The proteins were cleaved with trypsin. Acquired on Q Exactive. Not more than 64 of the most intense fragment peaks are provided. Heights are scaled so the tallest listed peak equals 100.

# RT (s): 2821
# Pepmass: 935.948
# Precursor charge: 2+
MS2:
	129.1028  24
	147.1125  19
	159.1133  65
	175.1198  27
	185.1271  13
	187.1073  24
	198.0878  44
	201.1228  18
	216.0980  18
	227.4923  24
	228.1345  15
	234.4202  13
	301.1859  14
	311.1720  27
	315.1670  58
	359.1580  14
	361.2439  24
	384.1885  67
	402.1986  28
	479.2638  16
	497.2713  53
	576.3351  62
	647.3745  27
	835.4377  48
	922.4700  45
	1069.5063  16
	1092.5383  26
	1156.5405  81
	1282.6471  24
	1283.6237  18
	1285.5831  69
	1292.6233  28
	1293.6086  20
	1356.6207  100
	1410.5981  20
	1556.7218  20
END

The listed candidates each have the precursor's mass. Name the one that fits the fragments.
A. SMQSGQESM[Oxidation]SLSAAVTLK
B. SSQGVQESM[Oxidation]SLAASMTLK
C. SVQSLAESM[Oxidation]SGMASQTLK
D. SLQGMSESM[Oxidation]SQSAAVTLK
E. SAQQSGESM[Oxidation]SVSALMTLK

Answer C: SVQSLAESM[Oxidation]SGMASQTLK. In terms of matched b and y ions, the counts are 2 for A, 2 for B, 14 for C, 3 for D and 2 for E.

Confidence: firm
Labelled peaks: {"147.1125": "y1", "361.2439": "y3", "576.3351": "y5", "647.3745": "y6", "835.4377": "y8", "922.4700": "y9", "1069.5063": "y10", "1156.5405": "y11", "1285.5831": "y12", "1356.6207": "y13", "1556.7218": "y15", "187.1073": "b2", "315.1670": "b3", "402.1986": "b4", "129.1028": "y1-H2O", "1092.5383": "y11-CH4SO", "1292.6233": "y13-CH4SO", "384.1885": "b4-H2O", "497.2713": "b5-H2O", "159.1133": "a2", "185.1271": "int. LA", "198.0878": "int. QS-H2O", "201.1228": "int. SL", "216.0980": "int. QS", "228.1345": "int. VQ"}